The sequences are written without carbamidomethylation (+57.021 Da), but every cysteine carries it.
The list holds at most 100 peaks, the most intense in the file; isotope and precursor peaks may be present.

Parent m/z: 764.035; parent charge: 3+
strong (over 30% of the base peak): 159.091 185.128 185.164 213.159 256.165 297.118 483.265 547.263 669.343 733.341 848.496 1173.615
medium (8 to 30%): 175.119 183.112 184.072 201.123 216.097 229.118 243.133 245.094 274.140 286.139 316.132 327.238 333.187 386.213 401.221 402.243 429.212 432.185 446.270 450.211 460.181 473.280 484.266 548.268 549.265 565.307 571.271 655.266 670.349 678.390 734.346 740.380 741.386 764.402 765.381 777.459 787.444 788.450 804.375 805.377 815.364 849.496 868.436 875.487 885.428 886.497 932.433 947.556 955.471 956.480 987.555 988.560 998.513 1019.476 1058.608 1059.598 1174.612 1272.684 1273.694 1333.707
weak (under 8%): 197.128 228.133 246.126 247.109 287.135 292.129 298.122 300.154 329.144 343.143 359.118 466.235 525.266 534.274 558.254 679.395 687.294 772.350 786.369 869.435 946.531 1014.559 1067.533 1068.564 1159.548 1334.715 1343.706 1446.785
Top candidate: VLEGGDVSGALCLSQAWPGM(+15.99)AR, 99%
Modifications: oxidation on M20; Chemical formula: C97H156N28O32S2; Monoisotopic mass: 2289.0882 Da; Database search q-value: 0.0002; Measured neutral mass: 2289.083 Da; Order not fixed by the main ion series: V1-L2, E3-D6, V7-A10, C12-L13, G19-A21
Fragment ions: 175.119 -> y1, 450.211 -> y4, 547.263 -> y5, 274.140 -> y5++, 733.341 -> y6, 804.375 -> y7, 932.433 -> y8, 1019.476 -> y9, 213.159 -> b2, 571.271 -> b6, 885.428 -> b10, 998.513 -> b11, 386.213 -> y4-CH4SO, 483.265 -> y5-CH4SO, 669.343 -> y6-CH4SO, 740.380 -> y7-CH4SO, 868.436 -> y8-CH4SO, 955.471 -> y9-CH4SO, 185.164 -> a2, 216.097 -> int SGA, 287.135 -> int SQA, 300.154 -> int LEG, 329.144 -> int GGDV, 359.118 -> int EGGD, 159.091 -> imm W, 484.266 -> y5-CH4SO isotope, 548.268 -> y5 isotope, 670.349 -> y6-CH4SO isotope, 734.346 -> y6 isotope, 741.386 -> y7-CH4SO isotope, 805.377 -> y7 isotope, 869.435 -> y8-CH4SO isotope, 956.480 -> y9-CH4SO isotope

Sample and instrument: Sample: Sus scrofa domesticus. Sample details: material: heart tissue (left ventricle); treatment: control (normobaric ventilation); extract: Triton X-100 insoluble pellet (myofilaments). Digestion protease: trypsin. The measurements used Q Exactive as the mass spectrometer and HCD for fragmentation.